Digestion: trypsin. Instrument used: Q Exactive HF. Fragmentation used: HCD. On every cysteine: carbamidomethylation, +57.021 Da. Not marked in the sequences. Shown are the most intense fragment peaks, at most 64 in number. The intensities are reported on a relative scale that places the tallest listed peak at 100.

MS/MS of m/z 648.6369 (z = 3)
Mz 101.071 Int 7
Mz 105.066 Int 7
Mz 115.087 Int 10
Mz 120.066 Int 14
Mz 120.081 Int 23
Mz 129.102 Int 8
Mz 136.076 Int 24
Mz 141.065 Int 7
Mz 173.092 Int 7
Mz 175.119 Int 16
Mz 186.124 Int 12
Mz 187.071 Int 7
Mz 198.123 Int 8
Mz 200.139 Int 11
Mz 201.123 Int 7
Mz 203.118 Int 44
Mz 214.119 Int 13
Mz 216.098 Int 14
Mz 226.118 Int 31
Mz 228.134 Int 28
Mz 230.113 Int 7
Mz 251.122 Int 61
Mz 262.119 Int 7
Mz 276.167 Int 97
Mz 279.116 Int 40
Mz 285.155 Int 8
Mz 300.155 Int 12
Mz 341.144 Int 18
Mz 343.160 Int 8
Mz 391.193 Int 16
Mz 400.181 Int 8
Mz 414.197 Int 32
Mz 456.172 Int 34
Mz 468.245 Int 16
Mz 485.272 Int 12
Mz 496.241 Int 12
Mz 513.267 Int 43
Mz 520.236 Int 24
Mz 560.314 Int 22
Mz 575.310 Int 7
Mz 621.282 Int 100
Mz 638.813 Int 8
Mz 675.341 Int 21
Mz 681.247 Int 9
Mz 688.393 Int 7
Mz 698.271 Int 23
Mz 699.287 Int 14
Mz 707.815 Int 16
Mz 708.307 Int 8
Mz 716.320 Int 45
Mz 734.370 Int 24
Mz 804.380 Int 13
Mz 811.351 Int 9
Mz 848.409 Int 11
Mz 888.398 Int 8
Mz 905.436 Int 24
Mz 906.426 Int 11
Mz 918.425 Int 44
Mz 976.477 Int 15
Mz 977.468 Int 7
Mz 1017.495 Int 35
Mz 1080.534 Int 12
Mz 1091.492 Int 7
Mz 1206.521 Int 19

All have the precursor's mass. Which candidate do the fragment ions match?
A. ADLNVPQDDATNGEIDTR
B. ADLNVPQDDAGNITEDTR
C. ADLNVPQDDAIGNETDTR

B. Matching the b and y ions to the spectrum gives 13 for A, 16 for B and 13 for C.

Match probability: 0.99
Explained peaks: 101.07 imm(Q), 175.12 y1, 186.12 internal NV-CO, 187.07 b2, 198.12 internal PQ-CO, 200.14 internal LN-CO, 214.12 internal NV, 226.12 internal PQ, 228.13 internal LN, 276.17 y2, 285.16 internal GNI, 300.16 b3, 341.14 internal PQD, 343.16 internal DLN, 391.19 y3, 414.20 b4, 456.17 internal PQDD, 485.27 a5, 496.24 b5-NH3, 513.27 b5, 520.24 y4, 621.28 y5, 716.32 y13++, 734.37 y6, 848.41 y7, 888.40 y8-NH3, 905.44 y8, 976.48 y9, 1091.49 y10, 1206.52 y11